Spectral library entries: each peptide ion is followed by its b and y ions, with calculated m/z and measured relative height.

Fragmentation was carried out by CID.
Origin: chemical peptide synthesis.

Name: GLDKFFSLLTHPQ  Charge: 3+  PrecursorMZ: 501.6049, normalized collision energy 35
147.076 2 y1
171.113 36 b2
241.622 2 y4^2
244.129 128 y2
281.155 1 b5^2
286.140 10 b3
298.164 157 y5^2
354.689 126 b6^2
354.706 126 y6^2
381.188 94 y3
398.205 125 b7^2
398.222 125 y7^2
414.235 46 b4
454.747 175 b8^2
471.756 10 y8^2
482.236 999 y4
511.289 151 b9^2
545.290 4 y9^2
561.813 82 b10^2
595.320 519 y5
609.338 31 y10^2
630.343 99 b11^2
666.851 436 y11^2
678.869 14 b12^2
708.372 133 b6
708.404 133 y6
723.393 1 y12^2
795.404 177 b7
795.436 177 y7
908.488 276 b8
942.504 1 y8
1021.572 3 b9
1089.573 2 y9
1122.619 1 b10

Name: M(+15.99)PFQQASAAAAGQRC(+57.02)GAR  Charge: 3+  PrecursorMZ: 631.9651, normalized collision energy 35
232.108 2 y4^2
245.095 47 b2
246.156 16 y2
303.178 13 y3
310.158 77 y5^2
374.188 76 y6^2
392.164 63 b3
402.698 34 y7^2
438.217 41 y8^2
463.208 34 y4
473.735 85 y9^2
509.254 119 y10^2
520.222 64 b4
544.773 188 y11^2
588.289 599 y12^2
623.807 999 y13^2
648.281 27 b5
687.836 980 y14^2
716.344 42 b14^2
719.318 58 b6
747.368 59 y6
751.866 925 y15^2
796.359 37 b15^2
804.389 38 y7
806.350 41 b7
824.870 29 b16^2
825.400 753 y16^2
860.388 41 b17^2
873.926 309 y17^2
875.426 34 y8
877.387 50 b8
946.464 13 y9
948.424 39 b9
1017.501 23 y10
1019.461 15 b10
1088.538 27 y11
1147.520 2 b12

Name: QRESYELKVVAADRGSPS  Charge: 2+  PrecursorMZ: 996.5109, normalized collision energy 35
285.167 3 b2
290.135 1 y3
347.156 1 y4
414.210 18 b3
430.217 5 y9^2
501.242 18 b4
503.257 236 y5
567.301 5 b9^2
600.341 13 y12^2
618.284 26 y6
652.354 11 b11^2
664.305 16 b5
689.321 22 y7
745.386 12 b13^2
746.394 6 y14^2
760.358 67 y8
789.910 94 y15^2
793.348 148 b6
823.436 61 b14^2
851.947 47 b15^2
854.431 149 y16^2
859.427 90 y9
895.463 94 b16^2
906.432 14 b7
932.482 220 y17^2
943.990 999 b17^2
958.495 88 y10
1034.526 27 b8
1086.590 53 y11
1133.595 23 b9
1199.674 130 y12
1232.663 9 b10
1303.700 11 b11
1328.717 15 y13
1374.738 26 b12
1489.765 102 b13
1491.780 26 y14
1578.812 43 y15
1707.855 47 y16
1789.919 1 b16

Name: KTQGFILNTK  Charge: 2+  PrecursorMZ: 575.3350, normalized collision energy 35
230.150 98 b2
248.160 104 y2
358.208 30 b3
362.203 159 y3
394.737 1 b7^2
415.230 15 b4
451.758 78 b8^2
460.764 30 y8^2
475.287 227 y4
502.282 99 b9^2
511.287 73 y9^2
562.298 103 b5
588.372 151 y5
675.382 134 b6
735.440 91 y6
788.466 201 b7
792.461 387 y7
902.509 186 b8
920.520 345 y8
1003.557 262 b9
1021.568 999 y9